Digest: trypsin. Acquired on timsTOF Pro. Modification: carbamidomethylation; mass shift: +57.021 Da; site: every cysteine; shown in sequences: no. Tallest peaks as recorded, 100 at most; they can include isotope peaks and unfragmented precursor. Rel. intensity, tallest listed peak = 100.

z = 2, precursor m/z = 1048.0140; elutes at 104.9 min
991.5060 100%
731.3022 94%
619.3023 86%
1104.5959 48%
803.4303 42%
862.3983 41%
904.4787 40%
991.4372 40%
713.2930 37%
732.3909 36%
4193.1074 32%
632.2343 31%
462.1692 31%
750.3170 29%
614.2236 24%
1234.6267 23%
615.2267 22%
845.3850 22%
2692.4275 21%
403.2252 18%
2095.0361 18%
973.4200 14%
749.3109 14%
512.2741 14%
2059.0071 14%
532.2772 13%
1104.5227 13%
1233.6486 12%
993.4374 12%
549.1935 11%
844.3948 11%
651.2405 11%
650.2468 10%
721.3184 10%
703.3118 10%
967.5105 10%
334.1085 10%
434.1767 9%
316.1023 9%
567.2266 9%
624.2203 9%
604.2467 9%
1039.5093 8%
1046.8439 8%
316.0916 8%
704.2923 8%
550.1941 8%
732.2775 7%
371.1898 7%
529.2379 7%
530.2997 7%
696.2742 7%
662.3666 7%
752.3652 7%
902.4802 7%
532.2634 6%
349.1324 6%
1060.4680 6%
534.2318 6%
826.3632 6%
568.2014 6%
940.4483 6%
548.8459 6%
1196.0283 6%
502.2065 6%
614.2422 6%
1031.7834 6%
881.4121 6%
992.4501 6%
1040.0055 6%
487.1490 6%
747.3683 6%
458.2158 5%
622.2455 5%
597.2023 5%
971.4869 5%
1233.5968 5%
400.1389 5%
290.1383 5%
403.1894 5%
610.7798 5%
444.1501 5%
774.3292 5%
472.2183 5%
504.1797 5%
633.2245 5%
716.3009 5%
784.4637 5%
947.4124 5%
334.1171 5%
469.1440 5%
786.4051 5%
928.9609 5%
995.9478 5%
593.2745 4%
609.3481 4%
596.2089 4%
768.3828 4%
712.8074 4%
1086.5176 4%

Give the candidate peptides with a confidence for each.
DSMQSTVLEISTALSEIDR (prob. 99%)

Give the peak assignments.
m/z 991.5060: y(9)
m/z 731.3022: b(7)-H2O
m/z 619.3023: y(5)
m/z 1104.5959: y(10)
m/z 803.4303: y(7)
m/z 862.3983: b(8)
m/z 904.4787: y(8)
m/z 991.4372: b(9)
m/z 732.3909: y(6)
m/z 632.2343: b(6)-H2O
m/z 462.1692: b(4)
m/z 845.3850: b(8)-NH3
m/z 403.2252: y(3)
m/z 2095.0361: parent
m/z 973.4200: b(9)-H2O
m/z 749.3109: b(7)
m/z 532.2772: y(4)
m/z 1104.5227: b(10)
m/z 1233.6486: y(11)
m/z 549.1935: b(5)
m/z 844.3948: b(8)-H2O
m/z 650.2468: b(6)
m/z 721.3184: a(7)
m/z 334.1085: b(3)
m/z 1039.5093: parent-NH3 2+
m/z 316.0916: b(3)-H2O
m/z 550.1941: b(5) isotope
m/z 732.2775: b(7)-NH3
m/z 1040.0055: parent-NH3 2+ isotope
m/z 444.1501: b(4)-H2O
m/z 633.2245: b(6)-NH3
m/z 786.4051: y(7)-NH3
m/z 1086.5176: b(10)-H2O

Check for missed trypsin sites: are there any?
Missed cleavages: none.

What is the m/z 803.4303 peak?
The ion y(7) accounts for m/z 803.4303: the last 7 residues (ALSEIDR), charge 1+.

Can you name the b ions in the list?
b3, b4, b5, b6, b7, b8, b9 and b10.

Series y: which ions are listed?
y3, y4, y5, y6, y7, y8, y9, y10 and y11.